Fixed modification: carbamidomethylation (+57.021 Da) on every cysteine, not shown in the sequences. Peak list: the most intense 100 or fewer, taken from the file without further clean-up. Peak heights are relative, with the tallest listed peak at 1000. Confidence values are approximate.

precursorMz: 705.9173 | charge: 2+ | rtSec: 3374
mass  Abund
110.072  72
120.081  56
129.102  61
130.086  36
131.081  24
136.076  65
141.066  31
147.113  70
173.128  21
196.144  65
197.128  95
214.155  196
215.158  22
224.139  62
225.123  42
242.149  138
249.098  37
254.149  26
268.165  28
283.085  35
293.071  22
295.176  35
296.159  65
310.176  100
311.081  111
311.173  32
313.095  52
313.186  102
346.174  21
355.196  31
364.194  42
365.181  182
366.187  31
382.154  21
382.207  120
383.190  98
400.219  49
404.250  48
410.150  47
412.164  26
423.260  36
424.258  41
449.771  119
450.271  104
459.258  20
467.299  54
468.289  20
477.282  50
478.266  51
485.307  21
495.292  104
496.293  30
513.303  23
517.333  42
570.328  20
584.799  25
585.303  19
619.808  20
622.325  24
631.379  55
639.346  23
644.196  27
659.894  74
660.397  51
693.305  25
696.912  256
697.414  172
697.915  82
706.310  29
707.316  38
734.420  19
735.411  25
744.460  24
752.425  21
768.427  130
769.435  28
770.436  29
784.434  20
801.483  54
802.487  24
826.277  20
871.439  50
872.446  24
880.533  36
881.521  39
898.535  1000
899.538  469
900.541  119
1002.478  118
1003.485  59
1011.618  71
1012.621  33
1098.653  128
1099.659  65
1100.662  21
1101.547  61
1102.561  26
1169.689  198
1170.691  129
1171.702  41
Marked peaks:
y1 +K 147.113
y4 +GSL 404.250
y5 +L 517.333
y6 +N 631.379
y7 +L 744.460
y8 +G 801.483
y9 +P 898.535
y9²⁺ 449.771
y10 +L 1011.618
y11 +S 1098.653
y12 +A 1169.689
b2 +QL 242.149
b3 +A 313.186
b4 +S 400.219
b5 +L 513.303
y1-H2O 129.102
y1-NH3 130.086
b2-H2O 224.139
b2-NH3 225.123
b3-H2O 295.176
b3-NH3 296.159
b4-H2O 382.207
b4-NH3 383.190
b5-H2O 495.292
a2 214.155
a5 485.307
precursor-H2O²⁺ 696.912
LPG internal 268.165
SLPG internal 355.196
a2 iso1 215.158
y9²⁺ iso1 450.271
b5-H2O iso1 496.293
precursor-H2O²⁺ iso1 697.414
precursor-H2O²⁺ iso2 697.915
y8 iso1 802.487
y9 iso1 899.538
y9 iso2 900.541
y10 iso1 1012.621
y11 iso1 1099.659
y11 iso2 1100.662
y12 iso1 1170.691
y12 iso2 1171.702
Rank 1: QLASLPGLNLGSLK - very strong, 99%
Mods: none
Elemental formula: C63H111N17O19
Calculated monoisotopic mass: 1409.8242 Da
Mass error: -3.0 ppm
Matched intensity: 64%
Bond coverage: 10 of 13
Source protein: Complexin-3 (CPLX3, Q8WVH0)
Position in protein: 125-138
Protein's organism: Homo sapiens
Precursor neutral mass: 1409.820 Da

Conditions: The material is from Homo sapiens. Fragmented using HCD.